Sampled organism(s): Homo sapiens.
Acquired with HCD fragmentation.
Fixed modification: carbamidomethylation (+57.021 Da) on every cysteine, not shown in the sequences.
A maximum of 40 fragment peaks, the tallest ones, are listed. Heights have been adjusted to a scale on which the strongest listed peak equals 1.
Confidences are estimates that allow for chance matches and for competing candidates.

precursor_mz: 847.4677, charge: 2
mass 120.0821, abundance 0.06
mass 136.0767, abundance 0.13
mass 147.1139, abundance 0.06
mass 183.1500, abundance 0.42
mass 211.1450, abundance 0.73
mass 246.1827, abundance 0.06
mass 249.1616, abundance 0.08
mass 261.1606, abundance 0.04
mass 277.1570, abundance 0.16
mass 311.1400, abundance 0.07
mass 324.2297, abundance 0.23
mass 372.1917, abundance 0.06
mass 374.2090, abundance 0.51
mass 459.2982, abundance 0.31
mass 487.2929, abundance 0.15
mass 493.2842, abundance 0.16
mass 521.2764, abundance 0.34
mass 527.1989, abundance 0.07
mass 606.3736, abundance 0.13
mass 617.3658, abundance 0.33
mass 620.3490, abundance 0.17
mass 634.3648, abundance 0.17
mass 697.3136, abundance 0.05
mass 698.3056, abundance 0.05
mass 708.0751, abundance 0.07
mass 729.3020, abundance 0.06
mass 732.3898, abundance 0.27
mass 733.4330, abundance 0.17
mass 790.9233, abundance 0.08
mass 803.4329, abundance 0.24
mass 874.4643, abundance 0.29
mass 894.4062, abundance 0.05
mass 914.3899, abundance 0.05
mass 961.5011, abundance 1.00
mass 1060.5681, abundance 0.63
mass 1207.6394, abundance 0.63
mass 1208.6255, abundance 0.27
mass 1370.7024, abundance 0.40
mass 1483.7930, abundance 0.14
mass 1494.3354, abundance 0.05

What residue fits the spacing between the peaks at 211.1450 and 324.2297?
Gap of 113.0847 observed, consistent with residue mass 113.0841 for leucine or isoleucine (L/I).

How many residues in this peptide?
The peptide has 16 residues.

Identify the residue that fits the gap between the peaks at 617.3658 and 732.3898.
The two peaks differ by 115.0240; this matches aspartate (D), residue mass 115.0269.

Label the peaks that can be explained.
147.1139 (y1+) | 246.1827 (y2+) | 459.2982 (y4+) | 617.3658 (y6+) | 732.3898 (y7+) | 803.4329 (y8+) | 874.4643 (y9+) | 961.5011 (y10+) | 1060.5681 (y11+) | 1207.6394 (y12+) | 1370.7024 (y13+) | 1483.7930 (y14+) | 790.9233 (y15++) | 211.1450 (b2+) | 324.2297 (b3+) | 487.2929 (b4+) | 634.3648 (b5+) | 733.4330 (b6+) | 183.1500 (a2+) | 249.1616 (internal LY-CO) | 277.1570 (internal LY) | 311.1400 (internal YF) | 372.1917 (internal GTNV) | 374.2090 (internal PLY) | 521.2764 (internal PLYF) | 620.3490 (internal PLYFV) | 120.0821 (Imm-F) | 136.0767 (Imm-Y)

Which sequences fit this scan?
- LPLYFVSAADGTNVVK (prob. 99%)

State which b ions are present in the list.
b2, b3, b4, b5 and b6.

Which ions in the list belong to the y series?
y1, y2, y4, y6, y7, y8, y9, y10, y11, y12, y13, y14 and y15.

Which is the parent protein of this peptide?
Rab-like protein 2A (RABL2A, Q9UBK7), residues 153 to 168; number of other genes with the same peptide: 1.